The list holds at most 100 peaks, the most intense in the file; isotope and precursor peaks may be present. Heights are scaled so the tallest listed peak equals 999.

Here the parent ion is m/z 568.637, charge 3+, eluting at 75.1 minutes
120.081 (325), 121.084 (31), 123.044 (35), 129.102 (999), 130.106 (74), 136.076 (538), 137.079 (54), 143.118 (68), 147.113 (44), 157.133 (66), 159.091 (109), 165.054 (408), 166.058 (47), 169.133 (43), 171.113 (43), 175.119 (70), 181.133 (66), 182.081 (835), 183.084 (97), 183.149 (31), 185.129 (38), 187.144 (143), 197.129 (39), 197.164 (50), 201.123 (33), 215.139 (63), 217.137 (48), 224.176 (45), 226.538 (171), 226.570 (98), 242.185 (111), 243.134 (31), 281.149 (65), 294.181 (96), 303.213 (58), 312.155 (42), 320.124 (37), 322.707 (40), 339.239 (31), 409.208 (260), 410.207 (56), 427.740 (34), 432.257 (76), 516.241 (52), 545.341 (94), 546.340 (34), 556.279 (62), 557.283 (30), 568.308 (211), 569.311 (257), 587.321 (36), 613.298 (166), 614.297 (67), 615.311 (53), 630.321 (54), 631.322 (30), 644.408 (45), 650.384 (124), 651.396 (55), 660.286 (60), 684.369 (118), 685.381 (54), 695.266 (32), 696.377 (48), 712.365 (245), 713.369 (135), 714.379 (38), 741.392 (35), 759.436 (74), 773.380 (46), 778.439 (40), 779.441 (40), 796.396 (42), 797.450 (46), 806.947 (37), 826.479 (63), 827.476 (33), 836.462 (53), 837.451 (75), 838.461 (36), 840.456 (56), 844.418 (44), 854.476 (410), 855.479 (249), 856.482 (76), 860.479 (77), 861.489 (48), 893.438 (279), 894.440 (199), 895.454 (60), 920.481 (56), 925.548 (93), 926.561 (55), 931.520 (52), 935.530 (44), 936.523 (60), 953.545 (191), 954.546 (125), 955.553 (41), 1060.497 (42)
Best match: KSWEELATDVLEKR (highly likely, 90%)
Calculated mass: 1702.8890 Da
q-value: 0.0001
Taxon: Fervidobacterium pennivorans
Observed mass: 1702.889 Da
Order not fixed by the main ion series: K1-E4, E5-L6
Fragment assignments: 159.09 imm W; 175.12 y1; 303.21 y2; 322.71 y5^2; 432.26 y3; 545.34 y4; 546.34 y4 isotope; 587.32 y10^2; 644.41 y5; 759.44 y6; 773.38 b6; 844.42 b7; 860.48 y7; 861.49 y7 isotope; 931.52 y8; 1060.50 b9

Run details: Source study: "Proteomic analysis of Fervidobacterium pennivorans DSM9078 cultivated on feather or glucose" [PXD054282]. The analysed material came from Fervidobacterium pennivorans DSM 9078. Recorded for this sample: strain: DSM 9078; genome: CP003260. Digestion was done with trypsin. Mass spectrometer: Orbitrap Exploris 480.